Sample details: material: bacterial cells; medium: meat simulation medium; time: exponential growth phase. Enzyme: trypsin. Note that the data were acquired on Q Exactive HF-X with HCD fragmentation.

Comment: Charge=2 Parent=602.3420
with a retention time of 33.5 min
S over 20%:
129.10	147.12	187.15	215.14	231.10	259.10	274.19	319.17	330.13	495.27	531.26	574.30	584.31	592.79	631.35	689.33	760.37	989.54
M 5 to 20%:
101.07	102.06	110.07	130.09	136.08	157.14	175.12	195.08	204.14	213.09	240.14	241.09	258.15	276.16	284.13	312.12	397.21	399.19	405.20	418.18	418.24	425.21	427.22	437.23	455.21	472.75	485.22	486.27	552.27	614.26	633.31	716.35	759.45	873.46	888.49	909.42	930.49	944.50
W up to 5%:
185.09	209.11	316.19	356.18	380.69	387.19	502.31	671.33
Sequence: TLTEKEIDVR
Confidence: 99%
Modifications: none | Precursor error: +15.6 ppm | Backbone bonds with an ion: 7 of 9 | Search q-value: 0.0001 | Residues whose order the peaks leave open: T1-L2, I7-D8
Fragment annotation: y1 at 175.12 | y2 at 274.19 | y4 at 502.31 | y5 at 631.35 | y6 at 759.45 | y7 at 888.49 | y8 at 989.54 | y8++ at 495.27 | b2 at 215.14 | b3 at 316.19 | b8 at 930.49 | y8-H2O++ at 486.27 | b4-H2O at 427.22 | a2 at 187.15 | internal EKE at 387.19 | E immonium at 102.06
Looks chimeric with: EEAIAHFEEK [z=2] - y1 at 147.12 | b2 at 259.10 | y2 at 276.16 | b3 at 330.13 | y3 at 405.20 | y4 at 552.27 | y5 at 689.33 | y6 at 760.37 | y7 at 873.46 | y8 at 944.50